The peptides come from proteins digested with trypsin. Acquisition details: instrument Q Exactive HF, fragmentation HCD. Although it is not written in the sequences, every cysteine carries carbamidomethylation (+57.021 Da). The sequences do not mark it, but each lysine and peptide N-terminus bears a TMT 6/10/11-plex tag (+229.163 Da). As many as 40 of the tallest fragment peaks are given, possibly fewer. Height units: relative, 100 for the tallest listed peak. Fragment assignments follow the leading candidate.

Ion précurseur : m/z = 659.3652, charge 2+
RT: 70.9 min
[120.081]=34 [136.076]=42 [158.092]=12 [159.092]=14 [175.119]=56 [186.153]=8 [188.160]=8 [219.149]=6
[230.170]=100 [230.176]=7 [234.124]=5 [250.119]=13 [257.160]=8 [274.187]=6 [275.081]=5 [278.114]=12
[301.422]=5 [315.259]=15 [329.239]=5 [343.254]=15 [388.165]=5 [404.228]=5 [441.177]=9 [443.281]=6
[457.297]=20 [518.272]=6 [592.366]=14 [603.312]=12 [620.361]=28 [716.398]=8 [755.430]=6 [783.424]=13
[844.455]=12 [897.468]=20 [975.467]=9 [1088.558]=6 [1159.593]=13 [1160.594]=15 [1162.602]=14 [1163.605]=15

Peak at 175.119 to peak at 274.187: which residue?
Peak-to-peak difference 99.068; matches valine (V), residue mass 99.068.

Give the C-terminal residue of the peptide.
Arginine (R)

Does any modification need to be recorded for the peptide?
Modifications to report: none.

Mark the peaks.
y_1 +R	175.119
y_2 +V	274.187
y_7	975.467
b_1 +I	343.254
b_2 +N	457.297
b_3 +Y	620.361
b_4 +Y	783.424
b_5 +N	897.468
y_1-NH3	158.092
y_2-NH3	257.160
y_3-NH3	404.228
y_4-NH3	518.272
a_1	315.259
a_3	592.366
a_4	755.430
int(NY-CO)	250.119
int(NY)	278.114
int(NYY)	441.177
F immonium	120.081
Y immonium	136.076
whole tag	230.170

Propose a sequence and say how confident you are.
INYYNFVR
Certainty: 99%
Alternative assignments: nothing close

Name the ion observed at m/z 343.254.
At m/z 343.254: b_1, corresponding to the first residue (I), charge 1+.

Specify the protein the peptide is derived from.
EF-hand domain-containing protein 1 (Efhc1, Q9D9T8), residues 637 to 644.

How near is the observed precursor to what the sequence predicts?
Using the theoretical m/z of 659.3613, one obtains an error of +5.9 ppm.